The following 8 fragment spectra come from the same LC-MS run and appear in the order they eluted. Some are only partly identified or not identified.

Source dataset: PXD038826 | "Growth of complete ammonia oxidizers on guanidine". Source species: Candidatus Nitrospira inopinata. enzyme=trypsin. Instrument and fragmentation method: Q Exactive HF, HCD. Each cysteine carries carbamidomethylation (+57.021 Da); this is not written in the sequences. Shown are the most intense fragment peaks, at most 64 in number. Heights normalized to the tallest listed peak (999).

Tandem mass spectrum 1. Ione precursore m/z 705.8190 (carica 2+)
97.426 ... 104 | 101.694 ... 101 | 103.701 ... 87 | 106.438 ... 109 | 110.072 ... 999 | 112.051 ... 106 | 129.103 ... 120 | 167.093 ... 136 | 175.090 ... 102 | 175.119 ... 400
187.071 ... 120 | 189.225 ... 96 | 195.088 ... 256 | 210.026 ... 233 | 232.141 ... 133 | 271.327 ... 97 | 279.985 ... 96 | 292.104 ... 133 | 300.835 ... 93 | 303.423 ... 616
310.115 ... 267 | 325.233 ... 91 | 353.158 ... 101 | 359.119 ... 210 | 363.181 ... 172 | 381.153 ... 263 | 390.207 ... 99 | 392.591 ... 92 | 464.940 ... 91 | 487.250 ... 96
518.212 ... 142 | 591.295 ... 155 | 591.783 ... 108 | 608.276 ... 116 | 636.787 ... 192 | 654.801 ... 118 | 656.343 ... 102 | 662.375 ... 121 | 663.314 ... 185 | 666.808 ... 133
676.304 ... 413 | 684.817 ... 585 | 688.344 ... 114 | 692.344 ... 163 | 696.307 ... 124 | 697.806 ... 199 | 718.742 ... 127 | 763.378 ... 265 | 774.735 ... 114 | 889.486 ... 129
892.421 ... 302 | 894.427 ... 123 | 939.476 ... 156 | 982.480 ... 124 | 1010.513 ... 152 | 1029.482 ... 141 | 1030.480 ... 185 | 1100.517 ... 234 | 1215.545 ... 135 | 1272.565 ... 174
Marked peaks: 175.119 y1 +R, 232.141 y2 +G, 363.181 y3 +M, 591.295 y5 +VE, 692.344 y6 +T, 763.378 y7 +A, 892.421 y8 +E, 1029.482 y9 +H, 1100.517 y10 +A, 1215.545 y11 +D, 608.276 y11²⁺, 1272.565 y12 +G, 636.787 y12²⁺, 195.088 b2 +HG, 310.115 b3 +D, 381.153 b4 +A, 518.212 b5 +H, 292.104 b3-H2O, 167.093 a2, 353.158 a4, 696.307 precursor-H2O²⁺, 187.071 internal DA, 110.072 H immonium, 1030.480 y9+i
Top hit: HGDAHEATVEMGR isolated at M+1 (prob. 99%)

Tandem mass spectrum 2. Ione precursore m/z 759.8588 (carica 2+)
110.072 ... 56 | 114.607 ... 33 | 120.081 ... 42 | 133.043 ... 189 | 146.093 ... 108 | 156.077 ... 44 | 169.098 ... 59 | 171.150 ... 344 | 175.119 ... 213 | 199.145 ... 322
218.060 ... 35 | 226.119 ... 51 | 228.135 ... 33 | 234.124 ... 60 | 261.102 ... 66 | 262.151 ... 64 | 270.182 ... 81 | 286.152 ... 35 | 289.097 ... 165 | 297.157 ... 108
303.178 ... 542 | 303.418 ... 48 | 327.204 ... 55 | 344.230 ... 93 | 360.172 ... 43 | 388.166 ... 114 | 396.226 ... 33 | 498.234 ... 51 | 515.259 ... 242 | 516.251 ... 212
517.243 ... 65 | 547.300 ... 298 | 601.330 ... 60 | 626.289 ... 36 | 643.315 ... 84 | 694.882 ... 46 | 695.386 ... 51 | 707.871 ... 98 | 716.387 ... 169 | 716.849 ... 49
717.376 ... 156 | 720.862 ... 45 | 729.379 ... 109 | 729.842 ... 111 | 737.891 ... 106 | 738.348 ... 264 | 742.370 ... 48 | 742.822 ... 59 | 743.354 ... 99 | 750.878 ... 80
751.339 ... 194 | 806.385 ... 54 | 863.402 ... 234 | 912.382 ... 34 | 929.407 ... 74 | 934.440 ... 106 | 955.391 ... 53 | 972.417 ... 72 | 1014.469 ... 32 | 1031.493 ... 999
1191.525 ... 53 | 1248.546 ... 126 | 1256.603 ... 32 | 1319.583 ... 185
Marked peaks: 175.119 y1 +R, 303.178 y2 +Q, 515.259 y4 +PD, 643.315 y5 +Q, 806.385 y6 +Y, 863.402 y7 +G, 934.440 y8 +A, 1031.493 y9 +P, 516.251 y9²⁺, 1191.525 y10 +C, 1248.546 y11 +G, 1319.583 y12 +A, 199.145 b2 +VV, 270.182 b3 +A, 327.204 b4 +G, 286.152 y2-NH3, 498.234 y4-NH3, 626.289 y5-NH3, 1014.469 y9-NH3, 171.150 a2, 169.098 internal PA, 218.060 internal GC, 226.119 internal QP, 228.135 internal VAG, 289.097 internal AGC, 388.166 internal VAGC, 517.243 internal PAGYQ, 133.043 C(cam) immonium
Top hit: VVAGCPAGYQPDQR isolated at M+1 (prob. 90%)

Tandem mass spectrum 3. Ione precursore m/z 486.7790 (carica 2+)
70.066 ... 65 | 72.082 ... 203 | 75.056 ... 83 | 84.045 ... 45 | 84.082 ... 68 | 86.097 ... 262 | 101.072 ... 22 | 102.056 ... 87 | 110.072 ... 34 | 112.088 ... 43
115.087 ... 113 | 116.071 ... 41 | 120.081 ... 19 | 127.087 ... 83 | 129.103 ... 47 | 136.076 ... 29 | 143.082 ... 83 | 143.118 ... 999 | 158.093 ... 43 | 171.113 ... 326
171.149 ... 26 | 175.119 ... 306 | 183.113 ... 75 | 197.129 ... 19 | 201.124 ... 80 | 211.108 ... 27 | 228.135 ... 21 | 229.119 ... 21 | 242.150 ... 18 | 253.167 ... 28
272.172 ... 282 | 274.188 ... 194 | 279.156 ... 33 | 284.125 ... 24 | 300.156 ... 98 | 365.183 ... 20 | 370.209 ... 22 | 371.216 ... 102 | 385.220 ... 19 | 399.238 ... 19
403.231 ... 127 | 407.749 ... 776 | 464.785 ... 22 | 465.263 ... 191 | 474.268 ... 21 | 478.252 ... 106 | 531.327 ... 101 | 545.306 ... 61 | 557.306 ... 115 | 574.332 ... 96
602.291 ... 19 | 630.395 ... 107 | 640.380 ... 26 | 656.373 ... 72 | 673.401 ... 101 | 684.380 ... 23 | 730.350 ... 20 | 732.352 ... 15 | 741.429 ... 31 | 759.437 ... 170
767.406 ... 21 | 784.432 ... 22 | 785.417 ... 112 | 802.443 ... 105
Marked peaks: 175.119 y1 +R, 274.188 y2 +V, 403.231 y3 +E, 574.332 y4 +K[+43.0058], 673.401 y5 +V, 802.443 y6 +E, 171.113 b2 +GI, 300.156 b3 +E, 158.093 y1-NH3, 385.220 y3-H2O, 557.306 y4-NH3, 279.156 y4-NH3²⁺, 656.373 y5-NH3, 784.432 y6-H2O, 785.417 y6-NH3, 143.118 a2, 201.124 internal EV-CO, 211.108 internal EV-H2O, 229.119 internal EV, 72.082 V immonium, 84.045 E-H2O immonium, 86.097 L/I immonium, 102.056 E immonium, 112.088 R-NH3 immonium
Top hit: GIEVK[+43.0058]EVR (prob. 90%)

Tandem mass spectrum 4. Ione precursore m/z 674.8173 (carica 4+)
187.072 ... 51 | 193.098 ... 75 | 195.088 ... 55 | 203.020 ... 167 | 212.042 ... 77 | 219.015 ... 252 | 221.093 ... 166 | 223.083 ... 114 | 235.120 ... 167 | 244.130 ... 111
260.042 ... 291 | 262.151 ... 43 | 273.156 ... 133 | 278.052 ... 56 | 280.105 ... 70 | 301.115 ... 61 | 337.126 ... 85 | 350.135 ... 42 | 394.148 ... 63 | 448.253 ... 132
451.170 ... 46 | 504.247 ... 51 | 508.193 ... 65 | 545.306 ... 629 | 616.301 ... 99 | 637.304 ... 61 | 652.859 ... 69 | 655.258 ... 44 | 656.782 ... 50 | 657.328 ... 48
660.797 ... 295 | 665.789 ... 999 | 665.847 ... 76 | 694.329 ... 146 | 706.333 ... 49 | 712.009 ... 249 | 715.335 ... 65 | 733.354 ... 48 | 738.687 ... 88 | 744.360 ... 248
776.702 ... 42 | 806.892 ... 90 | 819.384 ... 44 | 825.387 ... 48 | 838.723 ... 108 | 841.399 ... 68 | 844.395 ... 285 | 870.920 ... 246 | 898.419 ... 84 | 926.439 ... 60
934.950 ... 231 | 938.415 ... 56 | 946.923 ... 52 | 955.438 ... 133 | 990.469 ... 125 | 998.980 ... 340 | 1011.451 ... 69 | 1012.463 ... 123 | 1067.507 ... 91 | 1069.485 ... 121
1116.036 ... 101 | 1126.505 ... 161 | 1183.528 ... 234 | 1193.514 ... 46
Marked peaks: 262.151 y2 +SR, 448.253 y4 +SV, 545.306 y5 +P, 273.156 y5²⁺, 733.354 y13²⁺, 806.892 y14²⁺ +F, 870.920 y16²⁺ +GA, 934.950 y17²⁺ +Q, 998.980 y18²⁺ +Q, 1067.507 y19²⁺ +H, 712.009 y19³⁺, 1116.036 y20²⁺ +P, 744.360 y20³⁺, 825.387 y22³⁺ +EN, 844.395 y23³⁺ +G, 221.093 b2 +YG, 350.135 b3 +E, 946.923 b17²⁺, 657.328 y6-NH3, 926.439 y17-NH3²⁺, 990.469 y18-NH3²⁺, 938.415 b17-NH3²⁺, 193.098 a2, 187.072 internal GE, 235.120 internal PH, 301.115 internal GEN
Top hit: YGENPHQQGAFYREAGSQEPSVSR isolated at M+2 (prob. 99%)

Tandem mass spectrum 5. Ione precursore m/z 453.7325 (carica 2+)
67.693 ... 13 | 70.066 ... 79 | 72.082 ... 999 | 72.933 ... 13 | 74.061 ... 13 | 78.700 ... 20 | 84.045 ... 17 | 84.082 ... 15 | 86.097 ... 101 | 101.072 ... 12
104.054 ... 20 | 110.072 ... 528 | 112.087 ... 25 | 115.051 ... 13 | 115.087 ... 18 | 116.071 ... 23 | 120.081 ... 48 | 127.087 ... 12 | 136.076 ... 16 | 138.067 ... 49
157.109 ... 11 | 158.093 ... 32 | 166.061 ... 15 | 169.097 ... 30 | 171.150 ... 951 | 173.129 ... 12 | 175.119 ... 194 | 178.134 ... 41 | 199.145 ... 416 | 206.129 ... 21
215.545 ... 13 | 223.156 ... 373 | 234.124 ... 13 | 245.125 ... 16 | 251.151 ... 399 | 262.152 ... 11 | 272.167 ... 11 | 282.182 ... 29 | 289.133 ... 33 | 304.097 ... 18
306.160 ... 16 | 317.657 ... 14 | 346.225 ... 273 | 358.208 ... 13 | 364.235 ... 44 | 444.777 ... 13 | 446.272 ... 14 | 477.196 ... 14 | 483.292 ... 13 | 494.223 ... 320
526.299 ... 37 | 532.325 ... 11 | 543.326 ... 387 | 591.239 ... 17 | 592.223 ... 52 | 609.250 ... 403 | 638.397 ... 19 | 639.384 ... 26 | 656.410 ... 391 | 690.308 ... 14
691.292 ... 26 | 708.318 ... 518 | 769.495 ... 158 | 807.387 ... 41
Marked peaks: 175.119 y1 +R, 306.160 y2 +M, 494.223 y4 +GM, 609.250 y5 +N[+0.9840], 708.318 y6 +V, 807.387 y7 +V, 199.145 b2 +VV, 157.109 y1-H2O, 158.093 y1-NH3, 289.133 y2-NH3, 477.196 y4-NH3, 592.223 y5-NH3, 691.292 y6-NH3, 171.150 a2, 304.097 internal N[+0.9840]GM, 72.082 V immonium, 104.054 M immonium, 112.087 R-NH3 immonium
Top hit: VVVN[+0.9840]GMMR (prob. 99%)

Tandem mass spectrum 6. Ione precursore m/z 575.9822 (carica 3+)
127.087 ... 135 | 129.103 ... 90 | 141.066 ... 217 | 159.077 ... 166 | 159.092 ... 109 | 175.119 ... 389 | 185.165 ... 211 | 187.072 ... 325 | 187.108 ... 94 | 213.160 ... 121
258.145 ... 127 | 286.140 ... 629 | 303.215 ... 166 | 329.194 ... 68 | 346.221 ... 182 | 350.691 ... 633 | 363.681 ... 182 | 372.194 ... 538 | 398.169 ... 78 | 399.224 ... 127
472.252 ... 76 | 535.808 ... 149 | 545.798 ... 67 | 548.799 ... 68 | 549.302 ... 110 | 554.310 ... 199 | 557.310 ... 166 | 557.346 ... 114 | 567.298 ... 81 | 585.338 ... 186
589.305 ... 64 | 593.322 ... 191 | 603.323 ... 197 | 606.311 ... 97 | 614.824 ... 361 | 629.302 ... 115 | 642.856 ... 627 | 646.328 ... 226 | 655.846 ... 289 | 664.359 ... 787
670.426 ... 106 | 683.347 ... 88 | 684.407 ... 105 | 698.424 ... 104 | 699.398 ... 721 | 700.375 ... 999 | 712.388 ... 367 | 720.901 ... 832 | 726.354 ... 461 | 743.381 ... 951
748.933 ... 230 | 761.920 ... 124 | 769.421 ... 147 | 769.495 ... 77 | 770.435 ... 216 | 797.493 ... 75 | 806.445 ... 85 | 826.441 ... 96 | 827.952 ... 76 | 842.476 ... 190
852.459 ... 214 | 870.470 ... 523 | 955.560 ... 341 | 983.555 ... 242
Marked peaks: 175.119 y1 +R, 346.221 y2 +K[+43.0058], 589.305 y4 +NE, 646.328 y5 +G, 743.381 y6 +P, 372.194 y6²⁺, 557.310 y9²⁺ +RTI, 614.824 y10²⁺ +D, 664.359 y11²⁺ +V, 720.901 y12²⁺ +L, 770.435 y13²⁺ +V, 827.952 y14²⁺ +D, 187.072 b2 +AD, 286.140 b3 +V, 399.224 b4 +L, 769.421 b7 +VDR, 870.470 b8 +T, 983.555 b9 +I, 329.194 y2-NH3, 629.302 y5-NH3, 726.354 y6-NH3, 363.681 y6-NH3²⁺, 548.799 y9-NH3²⁺, 606.311 y10-NH3²⁺, 655.846 y11-NH3²⁺, 712.388 y12-NH3²⁺, 761.920 y13-NH3²⁺, 852.459 b8-H2O, 159.077 a2, 258.145 a3, 842.476 a8, 955.560 a9, 185.165 internal VL-CO, 213.160 internal VL, 398.169 internal PGNE, 472.252 internal VDRT
Top hit: ADVLVDRTIPGNEK[+43.0058]R (prob. 90%)

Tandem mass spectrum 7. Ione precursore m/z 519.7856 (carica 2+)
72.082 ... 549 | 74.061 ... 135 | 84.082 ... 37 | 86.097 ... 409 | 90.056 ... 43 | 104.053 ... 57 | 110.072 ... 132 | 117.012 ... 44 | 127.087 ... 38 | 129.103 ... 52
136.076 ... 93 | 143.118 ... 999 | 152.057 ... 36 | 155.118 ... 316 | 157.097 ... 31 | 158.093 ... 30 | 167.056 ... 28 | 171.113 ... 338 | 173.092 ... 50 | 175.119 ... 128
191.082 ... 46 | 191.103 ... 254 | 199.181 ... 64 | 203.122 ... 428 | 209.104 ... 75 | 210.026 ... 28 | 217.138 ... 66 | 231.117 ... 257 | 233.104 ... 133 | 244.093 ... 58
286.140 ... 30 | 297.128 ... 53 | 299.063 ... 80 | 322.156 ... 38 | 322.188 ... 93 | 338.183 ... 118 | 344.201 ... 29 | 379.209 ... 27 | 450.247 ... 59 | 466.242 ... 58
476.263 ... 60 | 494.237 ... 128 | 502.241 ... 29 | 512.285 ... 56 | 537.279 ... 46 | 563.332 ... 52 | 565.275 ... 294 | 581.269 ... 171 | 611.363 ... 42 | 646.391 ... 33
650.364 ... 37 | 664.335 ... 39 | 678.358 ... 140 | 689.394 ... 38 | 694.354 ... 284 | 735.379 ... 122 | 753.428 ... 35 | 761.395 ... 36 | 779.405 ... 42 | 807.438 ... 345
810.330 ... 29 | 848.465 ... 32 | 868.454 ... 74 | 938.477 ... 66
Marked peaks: 175.119 y1 +R, 338.183 y2 +Y, 581.269 y4 +NE, 694.354 y5 +I, 807.438 y6 +I, 938.477 y7 +M, 231.117 b2 +VM, 344.201 b3 +I, 158.093 y1-NH3, 203.122 a2, 72.082 V immonium, 86.097 L/I immonium, 104.053 M immonium, 136.076 Y immonium
Top hit: VMIINEYR isolated at M+1 (prob. 90%)

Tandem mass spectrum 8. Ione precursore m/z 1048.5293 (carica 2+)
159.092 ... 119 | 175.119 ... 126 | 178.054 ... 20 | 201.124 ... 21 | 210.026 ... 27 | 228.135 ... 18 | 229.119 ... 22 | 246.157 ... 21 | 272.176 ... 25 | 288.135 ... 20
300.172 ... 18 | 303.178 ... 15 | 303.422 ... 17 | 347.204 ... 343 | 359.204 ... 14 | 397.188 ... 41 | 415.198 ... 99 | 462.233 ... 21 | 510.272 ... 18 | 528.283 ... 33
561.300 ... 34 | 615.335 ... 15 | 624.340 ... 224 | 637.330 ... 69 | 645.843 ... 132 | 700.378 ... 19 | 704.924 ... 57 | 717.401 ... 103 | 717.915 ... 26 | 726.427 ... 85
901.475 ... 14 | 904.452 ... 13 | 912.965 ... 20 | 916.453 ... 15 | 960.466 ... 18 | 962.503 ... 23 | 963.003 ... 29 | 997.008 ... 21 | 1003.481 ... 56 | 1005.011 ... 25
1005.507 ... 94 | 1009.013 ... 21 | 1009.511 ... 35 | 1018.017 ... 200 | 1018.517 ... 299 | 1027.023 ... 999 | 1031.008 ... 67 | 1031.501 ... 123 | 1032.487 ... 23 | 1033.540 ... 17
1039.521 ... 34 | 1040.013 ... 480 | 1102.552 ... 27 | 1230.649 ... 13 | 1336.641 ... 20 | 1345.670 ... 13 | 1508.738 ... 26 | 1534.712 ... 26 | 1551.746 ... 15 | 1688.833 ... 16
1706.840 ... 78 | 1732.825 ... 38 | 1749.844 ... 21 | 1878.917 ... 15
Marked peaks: 175.119 y1 +R, 246.157 y2 +A, 347.204 y3 +T, 462.233 y4 +D, 561.300 y5 +V, 717.401 y6 +R, 645.843 y11²⁺, 229.119 b2 +EV, 415.198 b3 +W, 528.283 b4 +I, 1749.844 b14, 700.378 y6-NH3, 916.453 y8-NH3, 1003.481 y9-NH3, 1102.552 y10-NH3, 637.330 y11-NH3²⁺, 1551.746 y13-NH3, 397.188 b3-H2O, 510.272 b4-H2O, 1732.825 b14-NH3, 201.124 a2, 1039.521 precursor-H2O²⁺, 1040.013 precursor-NH3²⁺, 272.176 internal WI-CO, 300.172 internal WI, 159.092 W immonium
Top hit: EVWIYDK[+43.0058]VSTDRVDTAR (prob. 50%)